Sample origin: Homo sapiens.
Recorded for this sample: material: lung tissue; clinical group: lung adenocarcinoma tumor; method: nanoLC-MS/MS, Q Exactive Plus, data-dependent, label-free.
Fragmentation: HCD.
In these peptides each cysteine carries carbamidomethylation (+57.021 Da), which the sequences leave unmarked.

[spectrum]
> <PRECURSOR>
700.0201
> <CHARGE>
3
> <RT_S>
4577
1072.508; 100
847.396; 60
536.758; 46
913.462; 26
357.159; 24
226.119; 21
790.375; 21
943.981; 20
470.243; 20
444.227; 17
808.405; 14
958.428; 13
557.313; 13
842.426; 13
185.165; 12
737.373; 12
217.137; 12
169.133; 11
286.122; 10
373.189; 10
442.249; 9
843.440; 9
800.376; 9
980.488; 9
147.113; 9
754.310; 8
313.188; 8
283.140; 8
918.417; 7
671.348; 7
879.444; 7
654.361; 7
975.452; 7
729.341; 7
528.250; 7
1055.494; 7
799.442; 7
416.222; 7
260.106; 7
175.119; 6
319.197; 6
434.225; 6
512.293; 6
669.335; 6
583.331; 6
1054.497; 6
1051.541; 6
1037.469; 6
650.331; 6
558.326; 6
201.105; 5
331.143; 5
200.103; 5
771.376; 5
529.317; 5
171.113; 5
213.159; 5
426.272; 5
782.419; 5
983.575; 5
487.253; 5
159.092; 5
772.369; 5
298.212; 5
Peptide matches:
1. LMQALPMGALPQGPMQN[+0.9840]ATK | 95%
Molecular formula: C90H152N24O27S3
Monoisotopic mass: 2097.0421 Da
Matched intensity: 67%
Organism: Homo sapiens
Measured neutral mass: 2097.038 Da
Interpreted peaks:
y1 147.113
int QA 200.103
a2 217.137
int PQ 226.119
int MQ 260.106
int PQG 283.140
int PMG 286.122
int QAL 313.188
y3 319.197
int MQA 331.143
int PMQ 357.159
b3 373.189
y4 434.225
b4 444.227
int PMGAL 470.243
y10-NH3(2+) 528.250
a5 529.317
y10(2+) 536.758
b5 557.313
b6 654.361
y15(2+) 771.376
y7-H2O 772.369
y7 790.375
b8 842.426
y8 847.396
b9 913.462
y9-NH3 958.428
y9 975.452
y10-H2O 1054.497
y10-H2O isotope 1055.494
y10 1072.508